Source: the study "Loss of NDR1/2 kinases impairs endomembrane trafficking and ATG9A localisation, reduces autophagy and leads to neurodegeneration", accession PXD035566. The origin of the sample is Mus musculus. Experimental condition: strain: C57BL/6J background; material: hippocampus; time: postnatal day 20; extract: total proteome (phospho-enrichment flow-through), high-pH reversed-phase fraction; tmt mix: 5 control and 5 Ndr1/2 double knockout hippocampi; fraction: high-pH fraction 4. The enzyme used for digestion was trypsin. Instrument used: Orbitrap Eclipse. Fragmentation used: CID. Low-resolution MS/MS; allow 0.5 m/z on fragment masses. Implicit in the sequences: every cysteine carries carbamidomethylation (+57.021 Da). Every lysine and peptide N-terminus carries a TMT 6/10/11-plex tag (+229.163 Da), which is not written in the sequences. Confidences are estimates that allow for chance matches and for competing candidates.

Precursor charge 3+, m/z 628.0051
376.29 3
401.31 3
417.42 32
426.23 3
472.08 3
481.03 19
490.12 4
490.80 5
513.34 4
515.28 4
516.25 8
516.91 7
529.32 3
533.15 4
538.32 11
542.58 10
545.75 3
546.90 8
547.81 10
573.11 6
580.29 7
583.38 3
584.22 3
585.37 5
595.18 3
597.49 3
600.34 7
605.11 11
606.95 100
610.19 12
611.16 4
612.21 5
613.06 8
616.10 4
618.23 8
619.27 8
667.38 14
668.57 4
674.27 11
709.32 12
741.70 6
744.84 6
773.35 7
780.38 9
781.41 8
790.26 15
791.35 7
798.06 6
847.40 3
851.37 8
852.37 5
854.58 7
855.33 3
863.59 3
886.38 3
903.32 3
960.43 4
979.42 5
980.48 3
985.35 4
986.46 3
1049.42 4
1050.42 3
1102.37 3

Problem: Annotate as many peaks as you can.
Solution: y3+ at 401.31, y7-H2O++ at 417.42, y7++ at 426.23, b7++ or y9-H2O++ at 481.03, b8++ at 516.25, y4+ at 538.32, y10++ at 546.90, b3+ at 618.23, y5+ at 667.38, y5+ iso1 at 668.57, y6+ at 780.38, b5+ at 790.26, b5+ iso1 at 791.35, y7+ at 851.37, y7+ iso1 at 852.37, b6+ at 903.32, b7+ at 960.43, y9+ at 979.42, y9+ iso1 at 980.48, b9+ at 1102.37

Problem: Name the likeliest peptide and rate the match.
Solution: ICDGDLGAALEHLLR (0.99)

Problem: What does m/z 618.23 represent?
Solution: The m/z 618.23 peak is b3+, meaning the first 3 residues (ICD), charge 1+.

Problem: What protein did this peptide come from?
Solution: Putative ATP-dependent RNA helicase DHX57 (Dhx57, Q6P5D3), residues 205 to 219.

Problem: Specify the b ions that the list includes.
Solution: b3, b5, b6, b7, b8 and b9.

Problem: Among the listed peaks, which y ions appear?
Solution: y3, y4, y5, y6, y7, y9 and y10.